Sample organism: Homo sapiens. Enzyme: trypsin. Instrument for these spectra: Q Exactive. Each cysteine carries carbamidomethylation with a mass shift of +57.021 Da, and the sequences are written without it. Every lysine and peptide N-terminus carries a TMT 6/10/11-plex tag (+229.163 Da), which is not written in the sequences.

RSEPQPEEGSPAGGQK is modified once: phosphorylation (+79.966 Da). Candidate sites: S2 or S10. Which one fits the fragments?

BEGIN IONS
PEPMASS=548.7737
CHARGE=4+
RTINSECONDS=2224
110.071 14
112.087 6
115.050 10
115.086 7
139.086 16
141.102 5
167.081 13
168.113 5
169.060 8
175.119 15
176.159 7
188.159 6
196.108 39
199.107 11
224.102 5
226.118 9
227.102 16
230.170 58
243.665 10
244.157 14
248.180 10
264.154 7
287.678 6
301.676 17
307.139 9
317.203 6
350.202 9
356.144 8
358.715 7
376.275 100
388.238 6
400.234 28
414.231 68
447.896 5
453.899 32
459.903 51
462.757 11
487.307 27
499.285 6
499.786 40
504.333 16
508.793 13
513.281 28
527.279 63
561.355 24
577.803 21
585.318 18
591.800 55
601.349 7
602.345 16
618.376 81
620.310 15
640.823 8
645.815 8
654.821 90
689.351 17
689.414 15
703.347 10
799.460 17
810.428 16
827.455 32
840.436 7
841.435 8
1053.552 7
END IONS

Putting the modification on S10 matches b5²⁺ at 414.231, b7²⁺ at 527.279 and b8²⁺ at 591.800; putting it on S2 does not. Modified at S10: RSEPQPEEGS[Phospho]PAGGQK.

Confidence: almost certain
Peak annotations: y1 at 376.275, b10-H3PO4²⁺ at 654.821, y4 at 618.376, b5²⁺ at 414.231, b7²⁺ at 527.279, tag ion at 230.170, b8²⁺ at 591.800, b5 at 827.455, y2-NH3 at 487.307, y3 at 561.355, b3-NH3 at 585.318, b3²⁺ at 301.676, a5 at 799.460, internal-EP at 227.102, b5-NH3 at 810.428, b3 at 602.345, y2 at 504.333, y5 at 689.414, b9²⁺ at 620.310, y2-NH3²⁺ at 244.157, internal-EP-CO at 199.107, b6²⁺ at 462.757, b11-H3PO4²⁺ at 703.347, internal-GG at 115.050, b4²⁺ at 350.202, internal-PQ at 226.118, internal-PEE at 356.144, y4-NH3 at 601.349, b7 at 1053.552, imm. R-NH3 at 112.087